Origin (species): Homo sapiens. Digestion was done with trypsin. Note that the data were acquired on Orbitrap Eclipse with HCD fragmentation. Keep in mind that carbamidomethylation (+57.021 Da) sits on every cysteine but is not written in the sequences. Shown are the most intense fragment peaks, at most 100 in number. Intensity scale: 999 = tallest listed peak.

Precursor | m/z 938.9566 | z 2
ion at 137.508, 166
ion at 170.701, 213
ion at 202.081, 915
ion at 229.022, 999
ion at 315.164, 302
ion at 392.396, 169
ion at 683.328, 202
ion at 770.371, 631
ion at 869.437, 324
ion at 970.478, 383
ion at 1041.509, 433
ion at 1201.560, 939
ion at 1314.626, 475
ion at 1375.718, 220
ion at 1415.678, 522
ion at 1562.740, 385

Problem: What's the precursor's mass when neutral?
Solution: (m/z − 1.00728) × 2 = 1875.899 Da.

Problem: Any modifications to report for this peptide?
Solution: Negative.

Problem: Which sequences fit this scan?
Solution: SNIFTICATVSNFSSTK (very high)

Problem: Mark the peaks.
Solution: 683.328 y6; 770.371 y7; 869.437 y8; 970.478 y9; 1041.509 y10; 1201.560 y11; 1314.626 y12; 1415.678 y13; 1562.740 y14; 202.081 b2; 315.164 b3

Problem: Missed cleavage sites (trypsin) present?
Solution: No missed sites.

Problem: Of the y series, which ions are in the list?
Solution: y6, y7, y8, y9, y10, y11, y12, y13 and y14.

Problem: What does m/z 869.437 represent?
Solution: m/z 869.437, ion y8, the last 8 residues (VSNFSSTK), charge 1+.

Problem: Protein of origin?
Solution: Isoform 3 of Arf-GAP with GTPase, ANK repeat and PH domain-containing protein 3 (AGAP3, Q96P47-3), residues 336 to 352.